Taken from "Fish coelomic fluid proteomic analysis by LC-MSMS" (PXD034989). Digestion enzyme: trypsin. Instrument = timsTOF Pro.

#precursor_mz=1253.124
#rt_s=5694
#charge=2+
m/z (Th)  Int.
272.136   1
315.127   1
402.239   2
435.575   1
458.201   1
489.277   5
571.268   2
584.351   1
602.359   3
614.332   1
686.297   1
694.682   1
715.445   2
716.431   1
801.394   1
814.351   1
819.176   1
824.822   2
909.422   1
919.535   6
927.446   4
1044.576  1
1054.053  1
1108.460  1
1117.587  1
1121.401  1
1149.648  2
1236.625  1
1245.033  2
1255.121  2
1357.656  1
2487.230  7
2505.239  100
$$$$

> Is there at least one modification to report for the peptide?
Nope.

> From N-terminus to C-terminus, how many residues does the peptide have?
It contains 23 residues.

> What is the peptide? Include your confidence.
#1 AAEEGLDQINSDLTEGFILSLNR | near certain

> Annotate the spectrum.
y3	402.24
y4	489.28
y5	602.36
y6	715.45
y8	919.54
y10	1149.65
y20^2	1117.59
b6	571.27
b7	686.30
b8	814.35
b9	927.45
y2-NH3	272.14
y5-H2O	584.35
b9-H2O	909.42
p	2505.24

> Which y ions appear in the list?
y3, y4, y5, y6, y8, y10 and y20.

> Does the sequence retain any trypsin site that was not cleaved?
No site was missed.

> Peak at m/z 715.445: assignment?
It is y6 at m/z 715.445: the last 6 residues (ILSLNR), charge 1+.